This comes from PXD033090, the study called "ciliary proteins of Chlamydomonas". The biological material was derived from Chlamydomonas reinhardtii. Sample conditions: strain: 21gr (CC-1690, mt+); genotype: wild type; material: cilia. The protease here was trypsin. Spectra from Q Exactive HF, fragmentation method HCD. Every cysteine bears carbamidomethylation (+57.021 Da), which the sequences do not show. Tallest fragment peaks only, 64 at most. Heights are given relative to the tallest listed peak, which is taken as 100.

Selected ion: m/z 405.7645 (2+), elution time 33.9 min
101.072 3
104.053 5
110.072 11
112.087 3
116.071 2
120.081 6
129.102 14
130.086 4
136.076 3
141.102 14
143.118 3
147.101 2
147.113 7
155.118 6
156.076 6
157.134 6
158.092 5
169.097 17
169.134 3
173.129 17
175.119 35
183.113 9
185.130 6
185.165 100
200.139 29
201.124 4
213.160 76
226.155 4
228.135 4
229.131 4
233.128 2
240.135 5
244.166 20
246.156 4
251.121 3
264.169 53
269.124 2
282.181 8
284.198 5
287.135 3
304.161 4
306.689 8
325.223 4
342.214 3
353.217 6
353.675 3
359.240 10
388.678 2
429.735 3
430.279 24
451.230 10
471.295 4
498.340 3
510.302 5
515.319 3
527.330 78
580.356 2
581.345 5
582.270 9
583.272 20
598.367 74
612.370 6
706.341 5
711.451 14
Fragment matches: 175.119 -> y1 +R; 246.156 -> y2 +A; 359.240 -> y3 +L; 430.279 -> y4 +A; 527.330 -> y5 +P; 264.169 -> y5^2; 598.367 -> y6 +A; 711.451 -> y7 +L; 213.160 -> b2 +VL; 284.198 -> b3 +A; 158.092 -> y1-17; 229.131 -> y2-17; 342.214 -> y3-17; 510.302 -> y5-17; 581.345 -> y6-17; 185.165 -> a2; 141.102 -> AP-28 internal; 157.134 -> LA-28 internal; 169.097 -> AP internal; 185.130 -> LA internal; 240.135 -> APA internal; 282.181 -> LAP internal; 353.217 -> LAPA internal; 112.087 -> immonium R-17
Peptide call: VLAPALAR (0.99)
Mods: none
Chemical formula: C37H67N11O9
Intensity explained: 68%
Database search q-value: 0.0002
Species: Chlamydomonas reinhardtii
Measured neutral mass: 809.514 Da